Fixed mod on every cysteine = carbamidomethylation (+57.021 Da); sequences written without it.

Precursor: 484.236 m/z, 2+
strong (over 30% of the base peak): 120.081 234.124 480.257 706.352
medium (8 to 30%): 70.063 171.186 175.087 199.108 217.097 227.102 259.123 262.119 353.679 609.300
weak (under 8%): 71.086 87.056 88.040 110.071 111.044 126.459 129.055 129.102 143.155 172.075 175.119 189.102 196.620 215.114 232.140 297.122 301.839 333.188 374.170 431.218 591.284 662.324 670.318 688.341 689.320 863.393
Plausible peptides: {"NFPEFTGR": 0.99}
PTMs: none; Elemental formula: C44H62N12O13; Theoretical neutral mass: 966.4559 Da; Explained intensity: 79%; Cleavages seen: 6 of 7; Protein's organism: Sordaria macrospora; Residues whose order the peaks leave open: N1-F2
What each peak is: y1+ = 175.119; y2+ = 232.140; y3+ = 333.188; y4+ = 480.257; y5+ = 609.300; y6+ = 706.352; y6++ = 353.679; b2+ = 262.119; y2-NH3+ = 215.114; y5-H2O+ = 591.284; y6-H2O+ = 688.341; y6-NH3+ = 689.320; a1+ = 87.056; a2+ = 234.124; internal PE-CO = 199.108; internal PE = 227.102; internal FPE = 374.170; immonium F = 120.081

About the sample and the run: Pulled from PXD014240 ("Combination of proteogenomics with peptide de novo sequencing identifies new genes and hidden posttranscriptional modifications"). organism=Sordaria macrospora. Sample conditions: strain: R19027 (wild type); genotype: wild type; genome: PRJNA391581; material: mycelium; time: 7 days; medium: BMM liquid medium; method: trypsin digestion, pH 8. The protein sample was treated with trypsin for digestion.